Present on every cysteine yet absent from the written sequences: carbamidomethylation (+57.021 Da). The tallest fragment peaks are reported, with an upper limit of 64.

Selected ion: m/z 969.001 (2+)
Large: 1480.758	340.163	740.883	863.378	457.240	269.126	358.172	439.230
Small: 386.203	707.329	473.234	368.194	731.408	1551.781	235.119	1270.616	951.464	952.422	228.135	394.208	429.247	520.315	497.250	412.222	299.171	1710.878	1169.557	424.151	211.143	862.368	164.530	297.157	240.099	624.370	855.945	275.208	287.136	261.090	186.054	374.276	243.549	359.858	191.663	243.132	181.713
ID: GAVSAAPITEDEATSYVKK, strong, 90%
PTMs: none | Molecular formula: C84H137N21O31 | Calculated monoisotopic mass: 1935.9789 Da | Protein match: Cyclic nucleotide-binding domain-containing protein (NEMVEDRAFT_v1g83866, A7RJW7) | Taxon: Nematostella vectensis | Observed mass: 1935.987 Da | Order taken from the database: G1-V3, S4-A5, P7-I8, E10-T14, S15-Y16
Peak assignments:
| m/z | ion |
|---|---|
| 211.143 | int PI |
| 228.135 | b3 |
| 275.208 | y2 |
| 297.157 | b4-H2O |
| 368.194 | b5-H2O |
| 374.276 | y3 |
| 386.203 | b5 |
| 429.247 | a6 |
| 439.230 | b6-H2O |
| 457.240 | b6 |
| 520.315 | y4-NH3 |
| 624.370 | y5 |
| 740.883 | y13++ |
| 1169.557 | y10 |
| 1270.616 | y11 |
| 1480.758 | y13 |
| 1551.781 | y14 |

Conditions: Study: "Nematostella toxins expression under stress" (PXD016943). Organism: Nematostella vectensis. Sample conditions: material: whole polyps (3 females pooled); strain: North Carolina population; treatment: control (20 °C, normal conditions). The sample was digested using trypsin. The peptide ions were fragmented by HCD; the mass spectrometer was Q Exactive.